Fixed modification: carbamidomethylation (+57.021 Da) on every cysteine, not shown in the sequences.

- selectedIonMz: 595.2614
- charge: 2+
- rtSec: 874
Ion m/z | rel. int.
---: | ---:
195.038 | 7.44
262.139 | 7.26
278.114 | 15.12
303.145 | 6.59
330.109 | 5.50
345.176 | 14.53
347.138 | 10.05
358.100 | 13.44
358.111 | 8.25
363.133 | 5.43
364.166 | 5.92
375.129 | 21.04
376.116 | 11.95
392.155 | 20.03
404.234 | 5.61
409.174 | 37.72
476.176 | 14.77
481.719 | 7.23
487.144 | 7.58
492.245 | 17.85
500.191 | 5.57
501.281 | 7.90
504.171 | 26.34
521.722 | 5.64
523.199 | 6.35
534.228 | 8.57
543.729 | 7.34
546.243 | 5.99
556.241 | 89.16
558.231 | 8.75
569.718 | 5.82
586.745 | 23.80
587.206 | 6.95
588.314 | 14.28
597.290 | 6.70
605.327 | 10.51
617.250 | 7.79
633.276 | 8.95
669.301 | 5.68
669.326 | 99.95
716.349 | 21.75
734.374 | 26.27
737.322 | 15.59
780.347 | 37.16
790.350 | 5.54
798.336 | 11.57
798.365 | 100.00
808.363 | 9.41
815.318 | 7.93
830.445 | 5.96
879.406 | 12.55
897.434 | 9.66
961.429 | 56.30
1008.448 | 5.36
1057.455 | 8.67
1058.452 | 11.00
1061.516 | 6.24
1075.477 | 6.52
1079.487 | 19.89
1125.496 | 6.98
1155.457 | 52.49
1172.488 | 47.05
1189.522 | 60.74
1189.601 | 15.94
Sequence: NNYELFM(ox)DK
Certainty: 0.99
Modified residues: oxidation on M7 | Formula: C52H76N12O18S | Calculated mass: 1188.5121 Da | Mass error: -3.3 ppm | Share of listed intensity explained: 57% | Backbone bonds with an ion: 7 of 8 | From protein: Uncharacterized protein (Amuc_1144, B2UR85) | Species: Akkermansia muciniphila | Neutral mass: 1188.508 Da
Matched peaks:
m/z 262.139: y(2)
m/z 278.114: internal NY
m/z 345.176: y(3)-CH4SO
m/z 375.129: b(3)-NH3
m/z 392.155: b(3)
m/z 409.174: y(3)
m/z 492.245: y(4)-CH4SO
m/z 504.171: b(4)-NH3
m/z 556.241: y(4)
m/z 586.745: p-NH3++
m/z 605.327: y(5)-CH4SO
m/z 617.250: b(5)-NH3
m/z 669.326: y(5)
m/z 734.374: y(6)-CH4SO
m/z 798.365: y(6)
m/z 897.434: y(7)-CH4SO
m/z 961.429: y(7)
m/z 1057.455: y(8)-H2O
m/z 1058.452: y(8)-NH3
m/z 1075.477: y(8)
m/z 1189.522: p

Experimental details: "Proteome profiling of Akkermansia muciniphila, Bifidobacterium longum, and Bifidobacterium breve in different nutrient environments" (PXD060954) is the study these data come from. Sample organism: Akkermansia muciniphila ATCC BAA-835. Experimental condition: strain: ATCC BAA-835; treatment: monoculture; medium: BHI base medium; material: cell pellet; time: 24 h. The proteins had been digested by trypsin. Instrument used: timsTOF Pro.